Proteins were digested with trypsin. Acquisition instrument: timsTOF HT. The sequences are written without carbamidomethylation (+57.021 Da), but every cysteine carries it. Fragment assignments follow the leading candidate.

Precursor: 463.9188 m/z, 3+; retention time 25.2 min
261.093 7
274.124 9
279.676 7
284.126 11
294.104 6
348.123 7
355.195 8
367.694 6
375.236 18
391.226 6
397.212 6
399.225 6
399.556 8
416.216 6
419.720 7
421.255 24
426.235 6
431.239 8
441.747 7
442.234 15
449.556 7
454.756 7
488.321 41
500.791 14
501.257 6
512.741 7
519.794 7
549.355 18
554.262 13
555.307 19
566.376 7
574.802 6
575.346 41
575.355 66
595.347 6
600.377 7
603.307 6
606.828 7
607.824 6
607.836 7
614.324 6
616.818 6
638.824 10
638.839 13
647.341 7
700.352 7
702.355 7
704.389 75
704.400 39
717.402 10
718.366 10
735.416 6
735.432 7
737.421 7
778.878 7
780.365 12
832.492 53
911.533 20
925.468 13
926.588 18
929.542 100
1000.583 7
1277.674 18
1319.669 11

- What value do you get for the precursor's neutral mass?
  First m/z − 1.00728, then × 3: 1388.735 Da.

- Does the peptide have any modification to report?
  Yes, namely oxidation on M2.

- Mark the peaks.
  348.123 internal M(+15.99)EA, 375.236 y3, 397.212 b4-CH4SO, 426.235 internal EAPK, 442.234 internal PKES, 488.321 y4, 500.791 y9++, 575.355 y5, 638.839 y11++, 704.389 y6, 832.492 y7, 911.533 y8-H2O, 929.542 y8, 1000.583 y9

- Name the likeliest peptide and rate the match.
  LM(+15.99)EAPKESITVR
Confidence: 99%

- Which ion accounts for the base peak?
  The peak at m/z 929.542 is the ion y8, which here means the last 8 residues (PKESITVR), charge 1+.

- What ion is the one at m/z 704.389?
  It is y6 at m/z 704.389: the last 6 residues (ESITVR), charge 1+.

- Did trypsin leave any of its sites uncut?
  The missed-cleavage count is 1, with no cut after K6.

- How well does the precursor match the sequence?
  The error is +0.9 ppm relative to the theoretical m/z of 463.9184.